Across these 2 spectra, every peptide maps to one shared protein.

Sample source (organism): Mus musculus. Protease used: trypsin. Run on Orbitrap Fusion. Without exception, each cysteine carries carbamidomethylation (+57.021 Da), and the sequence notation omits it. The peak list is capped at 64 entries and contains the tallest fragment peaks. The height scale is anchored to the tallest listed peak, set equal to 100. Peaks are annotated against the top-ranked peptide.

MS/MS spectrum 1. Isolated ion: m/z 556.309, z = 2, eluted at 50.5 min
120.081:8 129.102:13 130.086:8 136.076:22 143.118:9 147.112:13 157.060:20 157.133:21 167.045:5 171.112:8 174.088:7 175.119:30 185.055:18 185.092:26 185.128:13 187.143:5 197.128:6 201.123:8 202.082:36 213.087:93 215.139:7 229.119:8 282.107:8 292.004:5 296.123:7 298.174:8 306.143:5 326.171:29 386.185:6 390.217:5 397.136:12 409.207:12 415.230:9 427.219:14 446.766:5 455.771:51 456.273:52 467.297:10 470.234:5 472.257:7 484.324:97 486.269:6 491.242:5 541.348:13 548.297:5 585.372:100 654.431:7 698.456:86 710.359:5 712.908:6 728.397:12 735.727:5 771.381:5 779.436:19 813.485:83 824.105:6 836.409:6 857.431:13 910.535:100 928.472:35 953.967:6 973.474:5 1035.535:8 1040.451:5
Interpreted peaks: 174.088 a2, 175.119 y1, 185.055 b2-17, 185.092 internal PD-28, 187.143 internal IT-28, 197.128 internal PV, 201.123 internal DI-28, 202.082 b2, 213.087 internal PD, 215.139 internal IT, 229.119 internal DI, 282.107 b3-17, 298.174 internal TPV, 326.171 internal PDI, 397.136 b4-17, 427.219 internal PDIT, 446.766 y8-18^2, 455.771 y8^2, 456.273 y8^2 M+1, 467.297 y4-17, 484.324 y4, 585.372 y5, 698.456 y6, 813.485 y7, 910.535 y8
Match: SNPDITPVLR, very strong

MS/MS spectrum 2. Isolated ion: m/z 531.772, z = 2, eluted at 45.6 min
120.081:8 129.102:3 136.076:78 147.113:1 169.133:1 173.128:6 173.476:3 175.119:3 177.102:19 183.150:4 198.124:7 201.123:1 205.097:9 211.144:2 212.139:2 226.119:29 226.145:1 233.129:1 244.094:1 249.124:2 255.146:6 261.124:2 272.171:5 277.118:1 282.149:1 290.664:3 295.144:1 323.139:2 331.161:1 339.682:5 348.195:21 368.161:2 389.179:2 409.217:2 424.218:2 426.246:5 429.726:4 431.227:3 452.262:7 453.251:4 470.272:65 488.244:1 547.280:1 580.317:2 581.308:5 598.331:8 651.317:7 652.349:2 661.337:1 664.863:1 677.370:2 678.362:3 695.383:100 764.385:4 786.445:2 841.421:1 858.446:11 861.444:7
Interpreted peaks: 120.081 F immonium, 136.076 Y immonium, 175.119 y1, 177.102 a2, 198.124 internal PQ-28, 205.097 b2, 226.119 internal PQ, 233.129 internal YP-28, 255.146 y2-17, 261.124 internal YP, 272.171 y2, 290.664 y5-18^2, 339.682 y6-17^2, 348.195 y6^2, 368.161 b3, 389.179 internal YPQ, 424.218 internal PQPT, 429.726 y7^2, 452.262 y4-18, 470.272 y4, 580.317 y5-18, 581.308 y5-17, 598.331 y5, 677.370 y6-18, 678.362 y6-17, 695.383 y6, 841.421 y7-17, 858.446 y7
Match: GFYPQPTPR, very strong

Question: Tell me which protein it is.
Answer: Estradiol 17-beta-dehydrogenase 2 (Hsd17b2, P51658).

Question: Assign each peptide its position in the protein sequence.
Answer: SNPDITPVLR (315-324), GFYPQPTPR (367-375).

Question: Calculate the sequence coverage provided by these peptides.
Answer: A total of 19 of 381 residues (5%).